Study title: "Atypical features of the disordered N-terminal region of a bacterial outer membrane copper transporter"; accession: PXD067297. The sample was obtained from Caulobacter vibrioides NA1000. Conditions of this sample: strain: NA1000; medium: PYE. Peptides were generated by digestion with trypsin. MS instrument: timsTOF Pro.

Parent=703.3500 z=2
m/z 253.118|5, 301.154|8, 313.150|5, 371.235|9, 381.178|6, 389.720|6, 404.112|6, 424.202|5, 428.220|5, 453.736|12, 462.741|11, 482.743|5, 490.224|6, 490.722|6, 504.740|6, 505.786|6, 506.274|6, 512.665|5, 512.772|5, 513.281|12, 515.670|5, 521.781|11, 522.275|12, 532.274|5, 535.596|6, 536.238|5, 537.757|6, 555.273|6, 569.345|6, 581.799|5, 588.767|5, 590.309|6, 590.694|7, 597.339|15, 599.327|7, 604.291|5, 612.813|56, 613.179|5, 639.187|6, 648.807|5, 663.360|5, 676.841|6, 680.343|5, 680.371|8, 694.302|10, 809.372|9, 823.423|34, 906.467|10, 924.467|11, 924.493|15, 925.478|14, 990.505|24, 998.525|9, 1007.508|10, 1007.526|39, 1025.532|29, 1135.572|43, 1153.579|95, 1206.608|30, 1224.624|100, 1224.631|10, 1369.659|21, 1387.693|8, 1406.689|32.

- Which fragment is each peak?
  y2 = 253.118, y3 = 381.178, y7 = 809.372, b3 = 371.235, b5 = 597.339, b7 = 823.423, b8 = 924.467, b8²⁺ = 462.741, b9 = 1025.532, b10 = 1153.579, b11 = 1224.624, b11²⁺ = 612.813, y6-H2O = 694.302, b8-H2O = 906.467, b8-H2O²⁺ = 453.736, b9-H2O = 1007.508, b10-H2O = 1135.572, b11-H2O = 1206.608, b11-NH3²⁺ = 604.291

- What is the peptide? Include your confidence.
  LTRPEPETTQAY
How sure: near certain, 99%

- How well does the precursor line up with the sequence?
  Computed m/z 703.3515, giving -2.2 ppm error.